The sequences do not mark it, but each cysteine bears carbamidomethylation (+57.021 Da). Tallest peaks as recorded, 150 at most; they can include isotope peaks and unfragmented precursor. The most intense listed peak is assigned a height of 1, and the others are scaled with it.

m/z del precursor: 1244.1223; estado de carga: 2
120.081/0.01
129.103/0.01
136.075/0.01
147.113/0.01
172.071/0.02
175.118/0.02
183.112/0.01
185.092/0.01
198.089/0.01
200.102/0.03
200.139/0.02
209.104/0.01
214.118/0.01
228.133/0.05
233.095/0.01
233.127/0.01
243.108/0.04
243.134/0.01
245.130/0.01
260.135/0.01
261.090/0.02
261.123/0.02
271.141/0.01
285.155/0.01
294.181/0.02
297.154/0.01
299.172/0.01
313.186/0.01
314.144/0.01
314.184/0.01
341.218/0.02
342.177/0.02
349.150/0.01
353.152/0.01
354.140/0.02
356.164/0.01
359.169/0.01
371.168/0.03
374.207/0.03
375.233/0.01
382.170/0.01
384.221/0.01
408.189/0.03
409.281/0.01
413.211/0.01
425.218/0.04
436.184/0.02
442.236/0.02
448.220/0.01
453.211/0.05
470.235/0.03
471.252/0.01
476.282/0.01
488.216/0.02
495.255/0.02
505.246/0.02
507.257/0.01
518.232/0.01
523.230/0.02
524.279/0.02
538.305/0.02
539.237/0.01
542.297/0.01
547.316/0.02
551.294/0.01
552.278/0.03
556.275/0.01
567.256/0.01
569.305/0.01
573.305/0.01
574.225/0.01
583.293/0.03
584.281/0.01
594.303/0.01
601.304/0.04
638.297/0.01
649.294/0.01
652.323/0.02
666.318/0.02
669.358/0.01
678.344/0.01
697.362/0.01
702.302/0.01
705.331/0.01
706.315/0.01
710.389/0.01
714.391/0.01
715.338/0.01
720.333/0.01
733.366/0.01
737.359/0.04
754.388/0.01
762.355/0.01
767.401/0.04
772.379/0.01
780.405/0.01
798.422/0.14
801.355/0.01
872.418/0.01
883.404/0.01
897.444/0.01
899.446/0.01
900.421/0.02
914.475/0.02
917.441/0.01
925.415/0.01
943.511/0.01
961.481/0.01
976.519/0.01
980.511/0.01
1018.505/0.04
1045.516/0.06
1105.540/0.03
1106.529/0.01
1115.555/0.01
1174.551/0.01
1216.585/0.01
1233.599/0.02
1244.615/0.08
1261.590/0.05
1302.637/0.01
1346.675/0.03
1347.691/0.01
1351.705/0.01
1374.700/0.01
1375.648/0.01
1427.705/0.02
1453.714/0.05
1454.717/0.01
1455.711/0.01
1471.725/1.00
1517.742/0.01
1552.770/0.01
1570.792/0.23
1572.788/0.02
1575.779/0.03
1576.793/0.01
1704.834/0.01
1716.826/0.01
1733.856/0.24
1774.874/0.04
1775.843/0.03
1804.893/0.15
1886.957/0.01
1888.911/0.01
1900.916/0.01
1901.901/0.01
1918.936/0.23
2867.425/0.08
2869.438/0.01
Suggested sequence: GNAQVVNAYVPLSEMFGYATSLR
Reliability: very strong
Modifications: none | Formula: C111H171N29O34S | Calculated monoisotopic mass: 2486.2264 Da | Intensity explained: 65% | Bonds covered: 19 of 22
Peaks accounted for: 120.08 [imm(F)] | 136.08 [imm(Y)] | 172.07 [b2] | 175.12 [y1] | 200.10 [internal AQ] | 200.14 [internal QV-CO] | 214.12 [internal VN] | 228.13 [internal QV] | 233.10 [internal EM-CO] | 243.11 [b3] | 261.09 [internal EM] | 285.16 [internal VNA] | 299.17 [internal AQV] | 313.19 [internal VVN] | 314.14 [internal NAQ] | 349.15 [internal NAY] | 353.15 [b4-H2O] | 354.14 [b4-NH3] | 371.17 [b4] | 375.23 [y3] | 384.22 [internal VVNA] | 413.21 [internal NAQV] | 448.22 [internal VNAY] | 453.21 [b5-NH3] | 470.24 [b5] | 476.28 [y4] | 547.32 [y5] | 551.29 [b6-H2O] | 552.28 [b6-NH3] | 569.31 [b6] | 666.32 [b7-NH3] | 705.33 [internal PLSEMF] | 710.39 [y6] | 737.36 [b8-NH3] | 754.39 [b8] | 767.40 [y7] | 897.44 [y8-NH3] | 899.45 [b9-H2O] | 900.42 [b9-NH3] | 914.48 [y8] | 917.44 [b9] | 1045.52 [y9] | 1174.55 [y10] | 1261.59 [y11] | 1453.71 [y13-H2O] | 1454.72 [y13-H2O M+1] | 1455.71 [y13-H2O M+2] | 1471.73 [y13] | 1552.77 [y14-H2O] | 1570.79 [y14] | 1716.83 [y15-NH3] | 1733.86 [y15] | 1804.89 [y16] | 1900.92 [y17-H2O] | 1918.94 [y17]

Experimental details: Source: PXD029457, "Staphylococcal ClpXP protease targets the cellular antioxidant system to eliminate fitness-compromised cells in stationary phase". Species sampled: Staphylococcus aureus. Digestion enzyme: trypsin. MS used: Orbitrap Fusion Lumos.